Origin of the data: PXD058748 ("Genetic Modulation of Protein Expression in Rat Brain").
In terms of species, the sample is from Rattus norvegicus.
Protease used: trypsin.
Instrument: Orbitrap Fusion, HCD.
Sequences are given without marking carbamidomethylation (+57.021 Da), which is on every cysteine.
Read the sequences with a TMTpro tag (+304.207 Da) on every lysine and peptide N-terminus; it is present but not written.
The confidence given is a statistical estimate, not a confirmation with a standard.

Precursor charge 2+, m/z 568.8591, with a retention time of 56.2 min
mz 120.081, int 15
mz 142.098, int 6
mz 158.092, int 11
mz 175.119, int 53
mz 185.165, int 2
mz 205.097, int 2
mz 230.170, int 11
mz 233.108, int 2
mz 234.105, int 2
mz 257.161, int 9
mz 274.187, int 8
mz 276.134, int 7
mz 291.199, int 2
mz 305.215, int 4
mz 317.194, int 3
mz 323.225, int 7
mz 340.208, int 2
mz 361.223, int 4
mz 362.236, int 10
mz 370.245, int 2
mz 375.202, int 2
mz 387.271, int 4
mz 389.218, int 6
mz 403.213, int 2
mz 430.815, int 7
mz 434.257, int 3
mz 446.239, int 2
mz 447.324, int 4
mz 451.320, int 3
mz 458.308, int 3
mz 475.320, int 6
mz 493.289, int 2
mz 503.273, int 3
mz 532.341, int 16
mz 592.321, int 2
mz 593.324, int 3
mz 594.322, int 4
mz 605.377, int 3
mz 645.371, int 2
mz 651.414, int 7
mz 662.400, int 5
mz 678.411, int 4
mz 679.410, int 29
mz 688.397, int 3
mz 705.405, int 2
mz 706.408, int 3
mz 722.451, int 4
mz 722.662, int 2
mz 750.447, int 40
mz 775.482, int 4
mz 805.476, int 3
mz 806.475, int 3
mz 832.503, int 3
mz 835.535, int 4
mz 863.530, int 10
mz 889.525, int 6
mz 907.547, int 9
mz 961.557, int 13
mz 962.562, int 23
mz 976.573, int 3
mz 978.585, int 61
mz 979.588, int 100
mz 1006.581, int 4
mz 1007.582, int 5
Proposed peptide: GIGFAIVR
Estimated probability: 0.99
Modified residues: only the fixed ones
Intensity explained: 45%
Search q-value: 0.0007
Precursor neutral mass: 1135.704 Da
Residues the ladder does not order: none
Ion assignments:
imm(F): 120.081
y1-NH3+: 158.092
y1+: 175.119
y2-NH3+: 257.161
y2+: 274.187
internal GFA: 276.134
intact tag: 305.215
b1+: 362.236
y3-NH3+: 370.245
y3+: 387.271
internal IGFA: 389.218
a2+: 447.324
y4+: 458.308
b2+: 475.320
b3+: 532.341
y5+: 605.377
y6-NH3+: 645.371
a4+: 651.414
y6+: 662.400
b4+: 679.410
a5+: 722.451
b5+: 750.447
y7+: 775.482
a6+: 835.535
b6+: 863.530